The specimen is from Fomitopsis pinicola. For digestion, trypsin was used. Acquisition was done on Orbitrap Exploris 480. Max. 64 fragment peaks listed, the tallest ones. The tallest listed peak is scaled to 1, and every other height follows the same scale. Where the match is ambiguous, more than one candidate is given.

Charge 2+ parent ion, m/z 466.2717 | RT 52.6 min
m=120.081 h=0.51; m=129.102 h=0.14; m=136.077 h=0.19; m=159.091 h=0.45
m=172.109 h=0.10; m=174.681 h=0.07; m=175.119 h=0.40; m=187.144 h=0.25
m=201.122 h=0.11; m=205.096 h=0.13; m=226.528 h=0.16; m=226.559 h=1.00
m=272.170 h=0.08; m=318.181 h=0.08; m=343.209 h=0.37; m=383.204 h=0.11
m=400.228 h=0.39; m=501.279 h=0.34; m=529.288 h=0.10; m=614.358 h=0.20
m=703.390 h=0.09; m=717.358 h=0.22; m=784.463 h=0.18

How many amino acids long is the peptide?
The peptide has 9 residues.

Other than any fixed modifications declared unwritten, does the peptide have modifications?
Modifications to report: none.

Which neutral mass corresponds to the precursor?
Taking the proton mass 1.00728 off the m/z and then multiplying by 2 gives 930.529 Da.

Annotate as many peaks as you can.
175.12 -> y1 +R; 400.23 -> y4 +PGA; 501.28 -> y5 +T; 614.36 -> y6 +L; 784.46 -> y8 +GL; 205.10 -> b2 +FG; 318.18 -> b3 +L; 383.20 -> y4-17; 120.08 -> Imm-F

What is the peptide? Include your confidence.
FGLLTPGAR
Confidence: 0.99

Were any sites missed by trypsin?
No missed sites.

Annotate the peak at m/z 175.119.
m/z 175.119 is identified as y1, representing the last residue (R), charge 1+.